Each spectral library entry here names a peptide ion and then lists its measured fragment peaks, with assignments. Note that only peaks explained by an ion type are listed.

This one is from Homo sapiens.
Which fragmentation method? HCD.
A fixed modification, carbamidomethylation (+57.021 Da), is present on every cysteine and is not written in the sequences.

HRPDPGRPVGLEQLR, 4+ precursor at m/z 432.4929
911.529 / 86 <y8>
717.393 / 40 <y13^2>
715.410 / 43 <y6>
656.350 / 67 <b12^2>
611.356 / 922 <y11^2>
602.848 / 88 <y11-NH3^2>
591.829 / 81 <b11^2>
564.323 / 53 <PGRPVG internal>
545.305 / 139 <y4>
535.286 / 194 <b10^2>
530.632 / 48 <y14^3>
527.289 / 46 <y4-H2O>
506.248 / 112 <b4>
428.236 / 78 <parent-NH3^4>
416.262 / 119 <y3>
400.201 / 44 <b7-NH3^2>
369.189 / 56 <RPD internal>
294.166 / 63 <b2>
288.203 / 50 <y2>
277.140 / 53 <b2-NH3>
254.151 / 71 <PVG internal>
253.627 / 999 <b4^2>
175.119 / 113 <y1>
147.587 / 53 <b2^2>
Estimated confidence: confident

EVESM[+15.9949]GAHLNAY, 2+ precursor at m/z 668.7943
1137.501 / 143 <b11-H2O>
1108.470 / 335 <y10>
1090.460 / 89 <y10-H2O>
1066.459 / 167 <b10-H2O>
1044.472 / 99 <y10-CH4SO>
979.428 / 303 <y9>
962.402 / 74 <y9-NH3>
915.429 / 86 <y9-CH4SO>
892.395 / 138 <y8>
839.334 / 88 <b8-H2O>
745.360 / 235 <y7>
728.333 / 156 <y7-NH3>
617.303 / 126 <y5>
569.254 / 82 <b11-H2O^2>
427.182 / 84 <b4-H2O>
340.149 / 131 <b3-H2O>
253.117 / 249 <y2>
229.118 / 327 <b2>
211.107 / 351 <b2-H2O>
201.123 / 999 <a2>
182.081 / 541 <y1>
136.075 / 336 <imm. Y>
102.055 / 279 <a1>
Estimated confidence: confident

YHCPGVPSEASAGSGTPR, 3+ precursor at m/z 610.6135
1019.468 / 85 <y11>
932.435 / 84 <y10>
803.397 / 149 <y9>
732.364 / 493 <y8>
714.300 / 693 <b6>
686.311 / 135 <a6>
645.333 / 348 <y7>
574.295 / 999 <y6>
558.768 / 140 <y12^2>
517.274 / 244 <y5>
461.159 / 292 <b3>
430.240 / 181 <y4>
414.181 / 96 <CPGV internal>
385.172 / 139 <PSEA internal>
314.164 / 42 <y7-H2O^2>
314.134 / 124 <PSE internal>
301.129 / 202 <b2>
296.124 / 209 <PSE-H2O internal>
272.172 / 102 <y2>
255.146 / 78 <y2-NH3>
185.092 / 126 <PS internal>
175.119 / 69 <y1>
167.082 / 83 <PS-H2O internal>
159.076 / 76 <AS internal>
157.097 / 88 <GV internal>
131.082 / 77 <AS-CO internal>
129.102 / 61 <GV-CO internal>
102.055 / 77 <imm. E>
Estimated confidence: confident

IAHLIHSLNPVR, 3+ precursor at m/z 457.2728
935.531 / 376 <y8>
822.454 / 397 <y7>
685.399 / 794 <y6>
628.867 / 398 <y11^2>
620.349 / 273 <y11-NH3^2>
598.368 / 427 <y5>
593.343 / 490 <y10^2>
524.815 / 227 <y9^2>
485.281 / 903 <y4>
468.267 / 213 <y8^2>
411.731 / 344 <y7^2>
402.726 / 190 <y7-H2O^2>
395.898 / 506 <y10^3>
386.724 / 122 <b7^2>
371.238 / 670 <y3>
343.207 / 261 <b6^2>
322.187 / 999 <b3>
251.149 / 599 <HL internal>
223.154 / 119 <HL-CO internal>
209.102 / 314 <AH internal>
201.122 / 225 <SL internal>
197.128 / 118 <PV internal>
185.128 / 403 <b2>
175.119 / 497 <y1>
173.128 / 253 <SL-CO internal>
157.133 / 469 <a2>
110.071 / 709 <imm. H>
Estimated confidence: confident